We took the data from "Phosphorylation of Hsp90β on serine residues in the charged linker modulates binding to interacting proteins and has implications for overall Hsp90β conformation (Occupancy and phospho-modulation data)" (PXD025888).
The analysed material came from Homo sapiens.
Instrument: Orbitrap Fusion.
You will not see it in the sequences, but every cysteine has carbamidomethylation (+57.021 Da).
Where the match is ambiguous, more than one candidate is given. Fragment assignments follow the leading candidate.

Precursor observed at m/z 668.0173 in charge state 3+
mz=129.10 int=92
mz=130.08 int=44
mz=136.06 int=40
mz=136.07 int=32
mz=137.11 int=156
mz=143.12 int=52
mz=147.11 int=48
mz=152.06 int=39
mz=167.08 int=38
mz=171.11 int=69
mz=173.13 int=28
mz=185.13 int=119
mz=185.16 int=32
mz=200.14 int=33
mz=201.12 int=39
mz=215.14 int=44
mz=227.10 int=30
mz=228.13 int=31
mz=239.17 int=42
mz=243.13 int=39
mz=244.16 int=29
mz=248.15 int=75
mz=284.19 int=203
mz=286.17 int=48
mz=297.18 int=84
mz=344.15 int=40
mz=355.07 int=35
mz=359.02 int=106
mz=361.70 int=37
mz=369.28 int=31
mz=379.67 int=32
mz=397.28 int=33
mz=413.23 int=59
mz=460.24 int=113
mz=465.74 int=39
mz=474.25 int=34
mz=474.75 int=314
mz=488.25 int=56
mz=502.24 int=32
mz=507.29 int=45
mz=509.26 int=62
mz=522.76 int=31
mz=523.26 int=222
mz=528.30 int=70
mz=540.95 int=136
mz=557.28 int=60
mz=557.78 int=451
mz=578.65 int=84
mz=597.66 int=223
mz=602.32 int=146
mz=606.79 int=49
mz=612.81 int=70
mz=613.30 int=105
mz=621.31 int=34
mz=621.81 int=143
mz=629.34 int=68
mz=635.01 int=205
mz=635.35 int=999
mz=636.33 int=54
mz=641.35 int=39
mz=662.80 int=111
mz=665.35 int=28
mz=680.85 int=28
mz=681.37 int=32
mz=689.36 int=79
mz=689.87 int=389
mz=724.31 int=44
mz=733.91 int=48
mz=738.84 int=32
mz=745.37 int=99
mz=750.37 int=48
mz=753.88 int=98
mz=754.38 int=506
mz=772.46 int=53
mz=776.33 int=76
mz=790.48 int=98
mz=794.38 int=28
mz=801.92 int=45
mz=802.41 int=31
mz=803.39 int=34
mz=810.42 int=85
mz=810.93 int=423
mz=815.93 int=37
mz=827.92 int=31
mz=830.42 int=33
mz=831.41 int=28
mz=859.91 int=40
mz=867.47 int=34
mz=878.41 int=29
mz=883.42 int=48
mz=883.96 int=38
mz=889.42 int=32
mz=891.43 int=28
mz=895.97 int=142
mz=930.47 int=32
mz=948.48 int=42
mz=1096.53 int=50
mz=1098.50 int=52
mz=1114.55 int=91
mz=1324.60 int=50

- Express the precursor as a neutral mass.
  2001.030 Da, which is the difference m/z − 1.00728 multiplied by 3.

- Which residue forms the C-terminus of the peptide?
  Arginine (R).

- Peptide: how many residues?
  16 amino acid residues.

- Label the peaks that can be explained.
  143.12 = a2 | 171.11 = b2 | 185.13 = y1 | 215.14 = internal-LE-28 | 227.10 = internal-PE | 243.13 = internal-LE | 284.19 = b3 | 297.18 = y4(2+) | 361.70 = y5(2+) | 369.28 = a4 | 397.28 = b4 | 413.23 = internal-GILE | 465.74 = y7-18(2+) | 474.75 = y7(2+) | 507.29 = internal-LEK(+8)Q | 509.26 = y8-98(2+) | 557.78 = y9-98(2+) | 621.81 = y10-98(2+) | 635.35 = precursor-98(3+) | 689.87 = y11-98(2+) | 738.84 = y11(2+) | 754.38 = y12-98(2+) | 772.46 = b7-18 | 790.48 = b7 | 794.38 = y12-18(2+) | 810.93 = y13-98(2+) | 859.91 = y13(2+) | 867.47 = y14-98(2+) | 895.97 = y15-98(2+) | 930.47 = y7-18 | 948.48 = y7 | 1114.55 = y9-98

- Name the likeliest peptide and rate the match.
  {"LGILEK(+8)QPS(ph)PEEIR(+10)ER(+10)": 0.99}

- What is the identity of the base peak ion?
  Peak m/z 635.35 -> precursor-98(3+): the whole peptide after loss of phosphoric acid.